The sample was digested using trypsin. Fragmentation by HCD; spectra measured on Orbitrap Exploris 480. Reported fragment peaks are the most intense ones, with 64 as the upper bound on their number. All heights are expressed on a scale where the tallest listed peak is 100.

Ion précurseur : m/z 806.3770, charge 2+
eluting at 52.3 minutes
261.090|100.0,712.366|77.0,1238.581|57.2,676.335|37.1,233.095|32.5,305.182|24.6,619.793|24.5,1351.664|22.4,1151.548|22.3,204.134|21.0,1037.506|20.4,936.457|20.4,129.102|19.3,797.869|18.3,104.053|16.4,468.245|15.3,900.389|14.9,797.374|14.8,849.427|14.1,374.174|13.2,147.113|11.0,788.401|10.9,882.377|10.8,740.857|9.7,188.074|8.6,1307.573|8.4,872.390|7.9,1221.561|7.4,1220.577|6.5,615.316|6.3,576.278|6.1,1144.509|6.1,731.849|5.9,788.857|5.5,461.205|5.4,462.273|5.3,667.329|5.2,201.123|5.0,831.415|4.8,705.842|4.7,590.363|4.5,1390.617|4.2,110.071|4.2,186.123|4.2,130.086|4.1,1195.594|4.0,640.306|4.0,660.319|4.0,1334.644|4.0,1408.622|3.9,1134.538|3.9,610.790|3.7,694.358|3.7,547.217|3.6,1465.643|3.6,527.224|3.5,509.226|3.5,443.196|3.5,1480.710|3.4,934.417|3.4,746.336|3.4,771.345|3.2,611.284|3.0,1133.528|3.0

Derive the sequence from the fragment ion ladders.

Precursor (2+) at m/z 806.3770: neutral mass 1610.739 Da.

y series read C-terminus first; origin at water plus a proton (19.018):
y1 147.113: +128.095 = K
y2 204.134: +57.021 = G
y3 305.182: +101.048 = T
y4 468.245: +163.063 = Y
y5 615.316: +147.071 = F
y6 712.366: +97.050 = P
y7 849.427: +137.061 = H
y8 936.457: +87.030 = S
y9 1037.506: +101.049 = T
y10 1151.548: +114.042 = N
y11 1238.581: +87.033 = S
y12 1351.664: +113.083 = L/I
y13 1480.710: +129.046 = E
The last y ion falls 131.04 short of MH+, which corresponds to M

b ions, from the N-terminus, starting at a proton (1.007):
b2 261.090: +260.083 = a gap that may be E + M (this step gives no order)
b3 374.174: +113.084 = L/I
b4 461.205: +87.031 = S
b 900.389: +439.184 = a gap of unknown composition
b 1144.509: +244.120 = a gap that may be F + P, or L/I + M (this step gives no order)
b 1307.573: +163.064 = Y
b 1408.622: +101.049 = T
b 1465.643: +57.021 = G
Subtract the last b ion from the whole peptide (MH+, less water): 128.09 = K

The peptide assignment is MEISNTSHPFYTGK, for which the calculated mass is 1610.740 Da. The masses do not tell L from I, so that choice is not read from the ladders.

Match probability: 99%
Assigned peaks:
m/z 147.113: y1
m/z 204.134: y2
m/z 305.182: y3
m/z 468.245: y4
m/z 615.316: y5
m/z 712.366: y6
m/z 849.427: y7
m/z 936.457: y8
m/z 1037.506: y9
m/z 1151.548: y10
m/z 576.278: y10++
m/z 1238.581: y11
m/z 619.793: y11++
m/z 1351.664: y12
m/z 676.335: y12++
m/z 1480.710: y13
m/z 740.857: y13++
m/z 261.090: b2
m/z 374.174: b3
m/z 461.205: b4
m/z 900.389: b8
m/z 1144.509: b10
m/z 1307.573: b11
m/z 1408.622: b12
m/z 1465.643: b13
m/z 129.102: y1-H2O
m/z 130.086: y1-NH3
m/z 186.123: y2-H2O
m/z 694.358: y6-H2O
m/z 831.415: y7-H2O
m/z 1133.528: y10-H2O
m/z 1220.577: y11-H2O
m/z 1221.561: y11-NH3
m/z 610.790: y11-H2O++
m/z 611.284: y11-NH3++
m/z 1334.644: y12-NH3
m/z 667.329: y12-H2O++
m/z 731.849: y13-H2O++
m/z 443.196: b4-H2O
m/z 882.377: b8-H2O
m/z 1390.617: b12-H2O
m/z 233.095: a2
m/z 872.390: a8
m/z 797.374: precursor-H2O++
m/z 797.869: precursor-NH3++
m/z 201.123: internal-IS
m/z 104.053: imm(M)
m/z 110.071: imm(H)
m/z 1134.538: y10-H2O isotope